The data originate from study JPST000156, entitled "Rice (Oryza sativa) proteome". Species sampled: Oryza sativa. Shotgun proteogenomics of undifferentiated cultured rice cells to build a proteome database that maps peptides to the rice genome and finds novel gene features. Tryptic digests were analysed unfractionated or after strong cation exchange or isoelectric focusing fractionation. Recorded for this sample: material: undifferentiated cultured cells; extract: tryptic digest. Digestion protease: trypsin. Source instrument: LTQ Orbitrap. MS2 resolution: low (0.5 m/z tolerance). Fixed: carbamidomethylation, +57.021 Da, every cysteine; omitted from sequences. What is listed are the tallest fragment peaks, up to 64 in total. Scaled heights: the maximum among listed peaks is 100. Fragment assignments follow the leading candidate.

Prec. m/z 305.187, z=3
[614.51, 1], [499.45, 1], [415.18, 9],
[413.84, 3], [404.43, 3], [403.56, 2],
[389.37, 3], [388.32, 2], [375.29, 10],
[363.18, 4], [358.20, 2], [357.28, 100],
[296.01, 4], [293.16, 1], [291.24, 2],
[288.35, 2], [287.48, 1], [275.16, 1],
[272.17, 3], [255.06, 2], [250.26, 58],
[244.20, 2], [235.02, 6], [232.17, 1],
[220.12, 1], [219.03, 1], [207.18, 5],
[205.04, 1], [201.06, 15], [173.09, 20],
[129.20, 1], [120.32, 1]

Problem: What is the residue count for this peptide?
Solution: The peptide has 8 residues.

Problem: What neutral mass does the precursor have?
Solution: The calculation (m/z − 1.00728) × 3 returns 912.539 Da.

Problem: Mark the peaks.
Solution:
357.28  y6++
250.26  y4++
173.09  a2+
201.06  b2+
415.18  b4+
413.84  y7++

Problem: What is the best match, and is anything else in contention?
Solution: SLVDVKPR
ID confidence: 0.99
Alternatives: none

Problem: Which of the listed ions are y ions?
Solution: y4, y6 and y7.

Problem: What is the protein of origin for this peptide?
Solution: Protein TPR3 (TPR3, Q10NY2), residues 732 to 739.

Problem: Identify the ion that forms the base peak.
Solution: The peak at m/z 357.28 comes from y6++, that is, the last 6 residues (VDVKPR), charge 2+.